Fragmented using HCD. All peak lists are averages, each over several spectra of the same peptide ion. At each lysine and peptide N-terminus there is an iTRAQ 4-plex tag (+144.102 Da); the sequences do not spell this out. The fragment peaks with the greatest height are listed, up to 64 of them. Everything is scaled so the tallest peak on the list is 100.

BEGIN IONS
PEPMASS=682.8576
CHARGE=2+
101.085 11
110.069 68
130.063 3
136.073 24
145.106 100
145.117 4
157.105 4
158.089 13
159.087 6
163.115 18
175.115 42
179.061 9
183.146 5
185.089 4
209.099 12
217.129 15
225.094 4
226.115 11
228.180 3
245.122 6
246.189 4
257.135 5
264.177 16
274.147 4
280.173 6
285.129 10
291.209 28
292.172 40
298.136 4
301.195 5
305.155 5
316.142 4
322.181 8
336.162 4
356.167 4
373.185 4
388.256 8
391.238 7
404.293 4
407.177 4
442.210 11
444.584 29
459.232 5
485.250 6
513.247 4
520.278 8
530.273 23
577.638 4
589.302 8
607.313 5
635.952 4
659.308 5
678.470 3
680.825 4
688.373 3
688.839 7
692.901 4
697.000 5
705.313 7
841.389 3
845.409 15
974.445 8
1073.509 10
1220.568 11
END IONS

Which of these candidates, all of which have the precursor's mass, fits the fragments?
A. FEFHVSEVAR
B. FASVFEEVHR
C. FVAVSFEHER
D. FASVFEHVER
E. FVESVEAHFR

Select E (FVESVEAHFR). For the b and y ions, the match counts are 3 for A, 3 for B, 5 for C, 3 for D and 12 for E.

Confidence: confident
What each peak is: 175.12 y1 +R; 322.18 y2 +F; 459.23 y3 +H; 530.27 y4 +A; 659.31 y5 +E; 845.41 y7 +SV; 974.45 y8 +E; 1073.51 y9 +V; 292.17 b1 +F; 391.24 b2 +V; 520.28 b3 +E; 607.31 b4 +S; 157.11 y1-H2O; 158.09 y1-NH3; 305.16 y2-NH3; 442.21 y3-NH3; 513.25 y4-NH3; 589.30 b4-H2O; 264.18 a1; 209.10 internal AH; 257.14 internal HF-CO; 285.13 internal HF; 298.14 internal VES-H2O; 316.14 internal VES; 356.17 internal AHF; 110.07 imm H; 145.11 cleaved tag